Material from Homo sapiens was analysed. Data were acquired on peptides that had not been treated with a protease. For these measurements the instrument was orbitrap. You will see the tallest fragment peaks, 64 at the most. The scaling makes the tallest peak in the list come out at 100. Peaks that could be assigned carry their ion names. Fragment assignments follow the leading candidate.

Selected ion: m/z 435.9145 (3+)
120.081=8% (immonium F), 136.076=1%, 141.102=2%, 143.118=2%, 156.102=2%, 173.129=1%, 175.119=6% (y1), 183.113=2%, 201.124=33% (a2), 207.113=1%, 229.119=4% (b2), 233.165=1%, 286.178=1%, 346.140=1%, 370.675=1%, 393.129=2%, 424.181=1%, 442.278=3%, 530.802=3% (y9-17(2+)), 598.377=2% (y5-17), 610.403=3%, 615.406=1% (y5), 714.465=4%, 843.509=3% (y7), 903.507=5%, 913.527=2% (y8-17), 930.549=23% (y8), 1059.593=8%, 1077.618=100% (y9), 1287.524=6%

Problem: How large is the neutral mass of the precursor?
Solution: Multiplying (m/z − 1.00728) by 3 gives a neutral mass of 1304.722 Da.

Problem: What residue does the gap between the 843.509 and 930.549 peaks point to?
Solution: The interval measures 87.040 and matches serine (S), residue mass 87.032.

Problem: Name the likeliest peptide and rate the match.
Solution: DIFSEVVGRKR - very high

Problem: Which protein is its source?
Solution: ATP-dependent RNA helicase DDX54 (DDX54, Q8TDD1), residues 647 to 657.